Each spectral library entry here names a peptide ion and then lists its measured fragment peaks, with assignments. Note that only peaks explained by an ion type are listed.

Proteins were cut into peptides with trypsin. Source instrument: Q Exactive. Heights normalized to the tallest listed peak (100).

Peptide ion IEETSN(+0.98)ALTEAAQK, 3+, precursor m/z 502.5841
    130.09	65.5 = y1-NH3
    147.11	88.3 = y1
    215.14	59.9 = a2
    243.13	41.7 = b2
    258.14	42.6 = y2-NH3
    300.15	6.8 = N(+0.98)AL internal
    302.13	18.0 = TEA internal
    346.21	29.5 = y3
    417.24	53.2 = y4
    546.29	44.1 = y5
    647.33	100.0 = y6
    675.28	10.6 = b6
    742.40	17.7 = y7-H2O
    746.32	8.6 = b7
    760.42	19.1 = y7
    813.45	10.5 = y8-H2O
    831.45	6.5 = y8
Assignment confidence: probable, 90%